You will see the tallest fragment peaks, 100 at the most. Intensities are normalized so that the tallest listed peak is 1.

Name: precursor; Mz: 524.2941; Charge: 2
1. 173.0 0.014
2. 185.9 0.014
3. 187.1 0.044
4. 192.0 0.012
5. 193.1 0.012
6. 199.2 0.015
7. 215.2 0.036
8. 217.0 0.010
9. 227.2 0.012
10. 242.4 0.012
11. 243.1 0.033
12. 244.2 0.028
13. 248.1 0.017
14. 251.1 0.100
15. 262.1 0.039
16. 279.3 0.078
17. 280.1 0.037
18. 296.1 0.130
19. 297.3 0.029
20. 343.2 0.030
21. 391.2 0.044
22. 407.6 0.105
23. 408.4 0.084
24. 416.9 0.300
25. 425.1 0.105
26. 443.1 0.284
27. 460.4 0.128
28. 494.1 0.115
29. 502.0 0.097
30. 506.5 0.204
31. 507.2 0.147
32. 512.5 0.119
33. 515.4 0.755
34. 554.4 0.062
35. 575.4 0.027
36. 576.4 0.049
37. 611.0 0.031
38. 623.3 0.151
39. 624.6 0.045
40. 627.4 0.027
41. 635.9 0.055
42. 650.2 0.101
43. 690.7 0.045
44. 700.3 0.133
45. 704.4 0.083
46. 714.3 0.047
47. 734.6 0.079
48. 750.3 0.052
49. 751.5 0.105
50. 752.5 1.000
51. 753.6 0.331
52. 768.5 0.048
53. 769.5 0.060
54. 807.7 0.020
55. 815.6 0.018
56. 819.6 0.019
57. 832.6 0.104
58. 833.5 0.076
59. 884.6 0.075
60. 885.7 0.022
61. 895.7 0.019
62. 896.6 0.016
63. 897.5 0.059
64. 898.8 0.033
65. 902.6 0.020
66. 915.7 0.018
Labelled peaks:
- 262.1: y2-H2O
- 280.1: y2
- 296.1: b2
- 425.1: b3
- 515.4: precursor-H2O++
- 623.3: y5
- 750.3: b6-H2O
- 752.5: y6
- 753.6: y6 iso1
- 768.5: b6
- 884.6: y7
- 885.7: y7 iso1
- 897.5: b7
Best match: YK(+4)EETIEK(+4) (0.99)
Modifications: a SILAC label on K2 and a SILAC label on K8 | Elemental formula: C46H66[2H]8N10O17 | Calculated monoisotopic mass: 1046.5736 Da | Matched intensity: 45% | Bonds covered: 5 of 7 | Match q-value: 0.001 | Species: Homo sapiens | Neutral mass: 1046.574 Da

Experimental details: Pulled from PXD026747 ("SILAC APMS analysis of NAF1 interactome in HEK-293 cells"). The biological material was derived from Homo sapiens. Sample details: strain: Flp-In T-REx 293; material: cells; time: 3 h induction. Protease for the digest: trypsin. The instrument used was LTQ Orbitrap Elite. Fragment masses are of low resolution, good to about 0.5 m/z.